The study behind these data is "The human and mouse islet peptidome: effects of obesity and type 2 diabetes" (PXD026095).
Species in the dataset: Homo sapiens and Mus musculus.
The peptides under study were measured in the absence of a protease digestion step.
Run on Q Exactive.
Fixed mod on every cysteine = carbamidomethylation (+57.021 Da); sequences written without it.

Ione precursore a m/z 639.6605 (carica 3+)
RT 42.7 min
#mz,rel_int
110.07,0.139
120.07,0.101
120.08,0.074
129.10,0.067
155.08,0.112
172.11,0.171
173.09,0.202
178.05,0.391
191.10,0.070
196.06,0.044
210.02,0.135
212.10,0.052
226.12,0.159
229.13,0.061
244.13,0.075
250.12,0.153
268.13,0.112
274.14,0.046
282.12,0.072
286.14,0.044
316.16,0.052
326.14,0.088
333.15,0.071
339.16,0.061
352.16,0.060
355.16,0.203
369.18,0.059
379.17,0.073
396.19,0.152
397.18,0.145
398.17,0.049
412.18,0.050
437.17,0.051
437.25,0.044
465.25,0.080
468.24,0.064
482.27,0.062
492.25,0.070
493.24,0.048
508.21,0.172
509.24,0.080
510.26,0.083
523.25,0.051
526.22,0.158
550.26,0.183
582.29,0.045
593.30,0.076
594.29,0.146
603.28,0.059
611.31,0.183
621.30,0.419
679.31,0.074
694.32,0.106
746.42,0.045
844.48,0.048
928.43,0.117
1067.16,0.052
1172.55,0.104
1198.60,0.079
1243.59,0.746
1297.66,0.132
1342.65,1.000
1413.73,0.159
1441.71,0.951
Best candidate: SGHNLANPHPFAVVPSTAT (99%)
Modified residues: none; Formula: C85H129N25O26; Calculated monoisotopic mass: 1915.9541 Da; Precursor mass error: +2.9 ppm; Matched intensity: 47%; Bonds covered: 11 of 18; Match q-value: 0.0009; Order not fixed by the main ion series: S1-H3, N4-L5, A6-N7, P10-F11, P15-T17
Peak identities: 120.07 (y1), 191.10 (y2), 282.12 (b3), 509.24 (b5), 694.32 (b7), 396.19 (b8++), 928.43 (b9), 1172.55 (b11), 1243.59 (b12), 1342.65 (b13), 1441.71 (b14), 173.09 (y2-H2O), 274.14 (y3-H2O), 1413.73 (a14), 212.10 (int NP), 316.16 (int PFA), 110.07 (imm H), 120.08 (imm F)